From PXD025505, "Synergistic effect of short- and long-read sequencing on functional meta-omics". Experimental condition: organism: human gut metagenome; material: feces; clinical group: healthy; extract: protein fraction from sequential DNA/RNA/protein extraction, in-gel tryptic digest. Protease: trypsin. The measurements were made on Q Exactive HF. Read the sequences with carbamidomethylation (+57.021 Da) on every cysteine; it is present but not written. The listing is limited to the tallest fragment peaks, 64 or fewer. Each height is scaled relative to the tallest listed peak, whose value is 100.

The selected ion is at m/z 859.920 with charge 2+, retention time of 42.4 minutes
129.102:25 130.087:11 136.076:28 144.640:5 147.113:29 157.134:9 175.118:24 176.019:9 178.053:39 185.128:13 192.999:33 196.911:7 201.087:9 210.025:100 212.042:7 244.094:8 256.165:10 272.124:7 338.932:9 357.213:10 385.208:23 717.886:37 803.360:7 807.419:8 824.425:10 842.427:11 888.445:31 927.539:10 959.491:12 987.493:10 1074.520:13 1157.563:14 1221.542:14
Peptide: LAAEIM[+15.9949]DAANNTGNAVK [99%]
Chemical formula: C70H119N21O27S
Share of listed intensity explained: 35%
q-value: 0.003
Precursor neutral mass: 1717.825 Da
Order taken from the database: L1-A2, A9-V16
Peak annotations:
129.102 25 y1-H2O
130.087 11 y1-NH3
136.076 28 none
144.640 5 none
147.113 29 y1
157.134 9 a2
175.118 24 none
176.019 9 none
178.053 39 none
185.128 13 b2
192.999 33 none
196.911 7 none
201.087 9 none
210.025 100 none
212.042 7 none
244.094 8 none
256.165 10 b3
272.124 7 AAE internal
338.932 9 none
357.213 10 a4
385.208 23 b4
717.886 37 none
803.360 7 none
807.419 8 none
824.425 10 none
842.427 11 none
888.445 31 y9
927.539 10 none
959.491 12 y10
987.493 10 none
1074.520 13 y11
1157.563 14 none
1221.542 14 y12